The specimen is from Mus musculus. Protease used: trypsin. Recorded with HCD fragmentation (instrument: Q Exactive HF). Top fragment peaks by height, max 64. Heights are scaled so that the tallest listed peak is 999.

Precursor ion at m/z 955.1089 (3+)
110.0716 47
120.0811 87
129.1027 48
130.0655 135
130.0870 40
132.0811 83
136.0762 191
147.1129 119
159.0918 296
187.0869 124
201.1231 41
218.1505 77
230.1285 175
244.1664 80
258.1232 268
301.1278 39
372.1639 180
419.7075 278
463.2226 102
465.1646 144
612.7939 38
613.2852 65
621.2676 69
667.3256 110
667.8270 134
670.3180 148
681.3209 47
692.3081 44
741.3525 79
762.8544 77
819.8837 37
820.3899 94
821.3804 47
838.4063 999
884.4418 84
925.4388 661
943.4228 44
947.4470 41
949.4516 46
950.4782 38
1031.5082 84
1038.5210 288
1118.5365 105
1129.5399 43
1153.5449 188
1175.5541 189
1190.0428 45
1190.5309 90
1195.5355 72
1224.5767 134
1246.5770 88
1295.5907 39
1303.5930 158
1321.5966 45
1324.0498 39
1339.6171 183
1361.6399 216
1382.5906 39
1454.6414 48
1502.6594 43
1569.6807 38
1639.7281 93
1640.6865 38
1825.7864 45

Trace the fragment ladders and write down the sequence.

The neutral mass calculated from the precursor m/z 955.1089 and charge 3+ is 2862.305 Da.

y series, read from the C-terminus, starting from water plus a proton (19.018):
y1 147.1129: +128.0951 = K
y2 218.1505: +71.0376 = A
y? 613.2852: +395.1347 = an unread stretch
y? 670.3180: +57.0328 = G
y? 741.3525: +71.0345 = A
y? 838.4063: +97.0538 = P
y? 925.4388: +87.0325 = S
y? 1038.5210: +113.0822 = L/I
y? 1153.5449: +115.0239 = D
y? 1224.5767: +71.0318 = A
y? 1339.6171: +115.0404 = D
From the last y ion to the whole peptide (MH+): 1523.70 = an unread stretch

Starting from a proton (1.007), the b series reads from the N-terminus:
b2 258.1232: +257.1159 = a gap, perhaps A + W, or E + Q
b3 372.1639: +114.0407 = N
b? 884.4418: +512.2779 = an unread stretch
b? 1031.5082: +147.0664 = F
b? 1118.5365: +87.0283 = S
b? 1175.5541: +57.0176 = G
b? 1361.6399: +186.0858 = W
b? 1639.7281: +278.0882 = a gap, perhaps D + Y, or M + M(+15.99)
b? 1825.7864: +186.0583 = a gap, perhaps A + D, or E + G

b 1361.6399 plus y 1339.6171 differs from the neutral mass plus two protons by 163.06 = Y

Reading, N- to C-terminus: {257.1159}N{512.2779}FSGWYDADLSPAG{395.1347}AK (unresolved stretches are given as masses). Each L may be isoleucine.

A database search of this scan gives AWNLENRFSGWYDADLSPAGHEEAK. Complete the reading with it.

AW accounts for the 257.1159 gap (calc. 257.116).
LENR accounts for the 512.2779 gap (calc. 512.271).
HEE accounts for the 395.1347 gap (calc. 395.144).
Peptide mass: 2862.300 Da (calculated).

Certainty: 99%
Fragment matches:
y1: 147.1129
y2: 218.1505
y5: 613.2852
y6: 670.3180
y7: 741.3525
y8: 838.4063
y8++: 419.7075
y9: 925.4388
y9++: 463.2226
y10: 1038.5210
y11: 1153.5449
y12: 1224.5767
y12++: 612.7939
y13: 1339.6171
y14: 1502.6594
y21++: 1190.0428
y22++: 1246.5770
y23++: 1303.5930
b2: 258.1232
b3: 372.1639
b7: 884.4418
b8: 1031.5082
b9: 1118.5365
b10: 1175.5541
b11: 1361.6399
b11++: 681.3209
b12++: 762.8544
b13: 1639.7281
b15: 1825.7864
y1-H2O: 129.1027
y1-NH3: 130.0870
y2-NH3: 201.1231
y8-H2O: 820.3899
y8-NH3: 821.3804
y13-H2O: 1321.5966
a2: 230.1285
int(WN): 301.1278
int(YDAD): 465.1646
Imm-H: 110.0716
Imm-F: 120.0811
Imm-Y: 136.0762
Imm-W: 159.0918